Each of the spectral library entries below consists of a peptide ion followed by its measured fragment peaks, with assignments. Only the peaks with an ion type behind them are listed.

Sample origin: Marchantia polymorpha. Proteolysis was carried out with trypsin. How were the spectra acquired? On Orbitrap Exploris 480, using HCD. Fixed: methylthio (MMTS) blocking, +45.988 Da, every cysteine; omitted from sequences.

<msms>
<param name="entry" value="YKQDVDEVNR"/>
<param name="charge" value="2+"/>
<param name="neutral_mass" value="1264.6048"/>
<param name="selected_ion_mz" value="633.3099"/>
<mz>1102.549 974.452 957.428 956.443 846.394 829.368 731.366 624.797 615.271 551.777 543.264 535.250 517.272 478.724 471.255 420.224 402.213 388.229 372.187 343.162 292.165 289.162 275.139 274.155 272.135 245.077 244.093 175.119 136.075</mz>
<intensity>2 100 37 17 62 4 29 4 3 29 5 4 24 9 2 11 3 8 2 2 28 4 8 3 3 2 3 11 20</intensity>
<annotation>"y(9)" "y(8)" "y(8)-17" "y(8)-18" "y(7)" "y(7)-17" "y(6)" "precursor-17(2+)" "y(5)-17" "y(9)(2+)" "y(9)-17(2+)" "b(4)" "y(4)" "y(8)-18(2+)" "internal KQDV" "b(3)" "b(3)-18" "y(3)" "internal KQD" "internal QDV" "b(2)" "y(2)" "b(2)-17" "b(2)-18" "y(2)-17" "internal DE" "internal QD" "y(1)" "imm(Y)"</annotation>
</msms>
Confidence: 99%

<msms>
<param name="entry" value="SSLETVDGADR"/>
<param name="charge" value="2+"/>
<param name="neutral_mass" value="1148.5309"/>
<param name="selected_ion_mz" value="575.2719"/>
<mz>975.475 862.388 844.376 733.347 715.335 632.298 533.230 500.236 418.203 361.182 290.147 288.154 270.144 243.133 231.097 215.139 213.086 201.122 175.119 175.071 173.128 158.092 157.061 147.076 129.066</mz>
<intensity>11 76 32 100 5 43 51 5 61 6 4 12 43 25 4 16 7 11 37 20 20 6 8 18 7</intensity>
<annotation>"y(9)" "y(8)" "y(8)-18" "y(7)" "y(7)-18" "y(6)" "y(5)" "b(5)-18" "y(4)" "y(3)" "y(2)" "b(3)" "b(3)-18" "internal LE" "internal ET" "internal LE-28" "internal ET-18" "internal SL" "y(1)" "b(2)" "internal SL-28" "y(1)-17" "b(2)-18" "a(2)" "internal GA"</annotation>
</msms>
Confidence: 99%

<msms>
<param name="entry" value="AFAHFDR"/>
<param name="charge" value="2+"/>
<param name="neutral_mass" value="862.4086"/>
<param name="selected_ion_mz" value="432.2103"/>
<mz>792.377 645.309 628.280 574.272 557.244 471.196 437.213 420.184 400.159 396.692 356.171 323.158 290.146 287.640 285.134 273.119 272.135 263.101 257.138 219.113 209.103 191.118 181.108 175.119 158.092 120.081</mz>
<intensity>9 78 5 59 5 3 62 3 3 16 10 26 10 82 4 3 5 2 4 34 27 78 10 62 6 100</intensity>
<annotation>"y(6)" "y(5)" "y(5)-17" "b(5)" "y(4)-17" "internal AHFD" "y(3)" "y(3)-17" "internal HFD" "y(6)(2+)" "internal FAH" "y(5)(2+)" "b(3)" "b(5)(2+)" "internal HF" "y(2)-17" "y(2)-18" "internal FD" "internal HF-28" "b(2)" "internal AH" "a(2)" "internal AH-28" "y(1)" "y(1)-17" "imm(F)"</annotation>
</msms>
Confidence: 99%

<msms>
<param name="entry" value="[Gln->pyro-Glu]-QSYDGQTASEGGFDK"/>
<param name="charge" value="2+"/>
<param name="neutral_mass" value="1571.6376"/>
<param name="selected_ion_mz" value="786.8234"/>
<mz>1211.514 1194.495 1096.489 1079.469 1078.481 1039.469 1022.442 911.409 893.401 810.361 792.350 763.288 745.278 739.325 721.318 652.293 644.229 634.282 534.181 523.250 477.161 466.229 409.208 402.162 377.146 362.134 344.123 336.118 334.139 301.114 279.097 262.139 244.129 186.087 173.055 147.113 136.076 130.086 129.102 120.081</mz>
<intensity>6 3 17 5 4 5 8 64 7 49 4 7 19 61 4 19 5 6 9 41 18 13 11 3 4 10 9 15 8 6 13 20 4 4 6 13 100 6 9 6</intensity>
<annotation>"y(12)" "y(12)-17" "y(11)" "y(11)-17" "y(11)-18" "y(10)" "y(10)-17" "y(9)" "y(9)-18" "y(8)" "y(8)-18" "b(7)" "b(7)-18" "y(7)" "y(7)-18" "y(6)" "b(6)-18" "y(6)-18" "b(5)" "y(5)" "b(4)" "y(4)" "y(3)" "internal DGQT" "internal GGFD" "b(3)" "b(3)-18" "internal YDG" "a(3)" "internal DGQ" "internal YD" "y(2)" "y(2)-18" "internal GQ" "internal DG" "y(1)" "imm(Y)" "y(1)-17" "y(1)-18" "imm(F)"</annotation>
</msms>
Confidence: 99%

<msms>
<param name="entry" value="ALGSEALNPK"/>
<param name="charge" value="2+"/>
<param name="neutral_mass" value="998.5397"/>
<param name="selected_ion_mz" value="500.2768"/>
<mz>815.424 797.415 758.403 671.370 542.329 471.291 458.224 440.214 430.229 399.209 370.699 358.208 345.140 341.182 288.118 274.103 256.092 244.165 242.150 226.154 217.082 201.087 185.128 171.112 157.133 147.113 145.060 143.118 130.086 129.102 127.050</mz>
<intensity>71 5 10 10 12 8 4 3 2 5 3 14 10 8 2 3 3 29 5 4 2 3 25 5 100 7 4 5 4 12 3</intensity>
<annotation>"y(8)" "y(8)-18" "y(7)" "y(6)" "y(5)" "y(4)" "b(5)" "b(5)-18" "a(5)" "y(8)-18(2+)" "y(7)-18(2+)" "y(3)" "internal GSEA" "y(3)-17" "internal SEA" "internal GSE" "internal GSE-18" "y(2)" "b(3)" "y(2)-18" "internal SE" "internal EA" "b(2)" "internal LG" "a(2)" "y(1)" "internal GS" "internal LG-28" "y(1)-17" "y(1)-18" "internal GS-18"</annotation>
</msms>
Confidence: 99%